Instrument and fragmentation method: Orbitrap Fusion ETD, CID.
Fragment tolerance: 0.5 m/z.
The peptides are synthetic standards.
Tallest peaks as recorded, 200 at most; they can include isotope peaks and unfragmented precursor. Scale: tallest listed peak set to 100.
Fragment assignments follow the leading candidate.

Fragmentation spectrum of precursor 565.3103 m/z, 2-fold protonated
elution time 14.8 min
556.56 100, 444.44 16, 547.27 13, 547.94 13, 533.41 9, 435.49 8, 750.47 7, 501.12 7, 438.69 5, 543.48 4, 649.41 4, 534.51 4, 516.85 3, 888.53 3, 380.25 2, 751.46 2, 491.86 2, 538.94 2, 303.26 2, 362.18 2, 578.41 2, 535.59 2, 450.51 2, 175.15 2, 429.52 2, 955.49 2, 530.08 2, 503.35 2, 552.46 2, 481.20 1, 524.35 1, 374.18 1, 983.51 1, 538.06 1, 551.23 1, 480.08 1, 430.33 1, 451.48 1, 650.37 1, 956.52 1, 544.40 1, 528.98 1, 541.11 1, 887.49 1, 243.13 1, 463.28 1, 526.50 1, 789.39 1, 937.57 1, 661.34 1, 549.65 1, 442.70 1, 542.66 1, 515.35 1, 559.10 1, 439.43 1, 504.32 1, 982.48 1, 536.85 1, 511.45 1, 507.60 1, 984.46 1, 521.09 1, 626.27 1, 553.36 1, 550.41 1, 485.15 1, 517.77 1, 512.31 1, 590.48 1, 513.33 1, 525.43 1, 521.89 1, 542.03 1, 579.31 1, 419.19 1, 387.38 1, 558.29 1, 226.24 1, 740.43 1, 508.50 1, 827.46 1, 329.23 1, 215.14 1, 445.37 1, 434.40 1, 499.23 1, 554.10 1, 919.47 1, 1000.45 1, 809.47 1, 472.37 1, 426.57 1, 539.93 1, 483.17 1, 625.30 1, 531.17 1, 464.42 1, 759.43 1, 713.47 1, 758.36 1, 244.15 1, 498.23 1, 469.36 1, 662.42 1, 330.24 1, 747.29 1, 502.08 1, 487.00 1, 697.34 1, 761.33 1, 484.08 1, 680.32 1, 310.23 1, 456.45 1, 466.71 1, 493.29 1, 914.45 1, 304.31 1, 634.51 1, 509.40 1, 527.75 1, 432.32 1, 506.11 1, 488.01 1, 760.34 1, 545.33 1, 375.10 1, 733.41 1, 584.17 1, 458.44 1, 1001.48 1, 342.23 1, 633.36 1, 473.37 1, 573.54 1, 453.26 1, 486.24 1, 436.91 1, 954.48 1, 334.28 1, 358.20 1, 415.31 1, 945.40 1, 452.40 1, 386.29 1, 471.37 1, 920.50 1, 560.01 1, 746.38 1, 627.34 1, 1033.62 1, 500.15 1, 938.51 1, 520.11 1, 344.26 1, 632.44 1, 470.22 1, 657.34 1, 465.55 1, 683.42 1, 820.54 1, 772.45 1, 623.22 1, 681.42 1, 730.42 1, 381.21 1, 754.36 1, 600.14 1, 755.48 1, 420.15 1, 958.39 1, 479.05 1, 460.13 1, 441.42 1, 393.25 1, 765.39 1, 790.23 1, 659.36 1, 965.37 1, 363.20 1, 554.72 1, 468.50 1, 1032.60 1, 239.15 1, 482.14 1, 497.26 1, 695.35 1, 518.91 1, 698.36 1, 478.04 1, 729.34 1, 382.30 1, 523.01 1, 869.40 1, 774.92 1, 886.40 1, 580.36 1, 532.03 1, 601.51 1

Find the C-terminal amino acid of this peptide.
Arginine, symbol R.

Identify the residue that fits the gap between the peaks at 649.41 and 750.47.
The difference is 101.06, which corresponds to threonine (T), residue mass 101.05.

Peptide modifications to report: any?
No, nothing to report.

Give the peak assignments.
ion	m/z
precursor-H2O++	556.56
y7++	444.44
y7-H2O++	435.49
y6	750.47
y8++	501.12
y5	649.41
b3	380.25
y6 M+1	751.46
y5 M+1	650.37
b3 M+1	381.21

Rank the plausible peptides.
1. ELHTAQFKR	0.99

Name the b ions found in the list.
b3.